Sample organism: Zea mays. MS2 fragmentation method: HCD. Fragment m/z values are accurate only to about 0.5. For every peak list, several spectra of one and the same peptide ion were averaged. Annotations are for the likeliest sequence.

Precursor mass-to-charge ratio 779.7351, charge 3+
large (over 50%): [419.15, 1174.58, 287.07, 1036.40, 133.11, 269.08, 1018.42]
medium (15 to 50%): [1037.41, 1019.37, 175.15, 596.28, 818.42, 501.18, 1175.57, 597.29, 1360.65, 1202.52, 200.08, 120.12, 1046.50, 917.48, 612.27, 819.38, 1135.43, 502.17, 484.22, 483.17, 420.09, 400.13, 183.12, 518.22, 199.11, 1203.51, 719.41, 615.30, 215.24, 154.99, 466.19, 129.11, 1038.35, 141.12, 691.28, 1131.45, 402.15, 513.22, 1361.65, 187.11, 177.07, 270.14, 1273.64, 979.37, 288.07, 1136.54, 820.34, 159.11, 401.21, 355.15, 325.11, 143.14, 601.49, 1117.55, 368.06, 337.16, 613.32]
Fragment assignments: immonium F at 120.12, y1 at 175.15, b4 at 400.13, y3-NH3 at 402.15, y3 at 419.15, y3 M+1 at 420.09, b5 at 513.22, y4 at 518.22, b6 at 612.27, b6 M+1 at 613.32, a8 at 818.42, y7 at 819.38, y7 M+1 at 820.34, y8 at 979.37, b10 at 1018.42, b10 M+1 at 1019.37, y9 at 1036.40, y9 M+1 at 1037.41, y10-H2O at 1117.55, b11 at 1131.45, y10 at 1135.43, y10 M+1 at 1136.54, b12 at 1202.52, b12 M+1 at 1203.51
First choice: KGDVIVSFDGIAVGC[+57.0215]EATVPFR - 99%
Chemical formula: C104H165N27O32S | Share of listed intensity explained: 41% | Cleavages seen: 12 of 21